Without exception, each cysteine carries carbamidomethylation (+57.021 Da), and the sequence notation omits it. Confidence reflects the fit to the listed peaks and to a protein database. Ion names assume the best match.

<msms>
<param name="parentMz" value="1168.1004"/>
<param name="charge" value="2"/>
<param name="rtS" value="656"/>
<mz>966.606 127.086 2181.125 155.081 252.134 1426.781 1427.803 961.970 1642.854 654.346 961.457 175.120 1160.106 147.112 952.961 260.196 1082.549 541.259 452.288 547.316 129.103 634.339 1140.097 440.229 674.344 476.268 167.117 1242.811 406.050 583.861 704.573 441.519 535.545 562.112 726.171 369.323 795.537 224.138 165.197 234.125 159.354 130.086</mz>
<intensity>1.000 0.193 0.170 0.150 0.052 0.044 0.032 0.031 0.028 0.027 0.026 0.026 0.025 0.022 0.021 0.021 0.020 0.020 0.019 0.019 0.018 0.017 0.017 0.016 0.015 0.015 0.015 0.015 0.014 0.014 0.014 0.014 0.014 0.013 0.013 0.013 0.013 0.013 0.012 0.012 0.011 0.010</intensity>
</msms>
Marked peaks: 147.112 -> y1 +K, 260.196 -> y2 +L, 476.268 -> y4 +SE, 547.316 -> y5 +A, 634.339 -> y6 +S, 1426.781 -> y13, 1642.854 -> y15 +SE, 2181.125 -> y20, 155.081 -> b2 +GP, 252.134 -> b3 +P, 129.103 -> y1-H2O, 130.086 -> y1-NH3, 1082.549 -> y20-NH3(2+), 234.125 -> b3-H2O, 127.086 -> a2, 224.138 -> a3
Peptide call: GPPPSWASEPERPSILSASELK
Confidence: probable, 90%
Elemental formula: C104H163N27O34 | Theoretical neutral mass: 2334.1856 Da | Intensity explained: 36% | Bond coverage: 9 of 21 | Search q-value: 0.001 | Measured neutral mass: 2334.186 Da

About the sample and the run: Digestion protease: trypsin. Measurements were performed with Orbitrap Fusion Lumos as the instrument.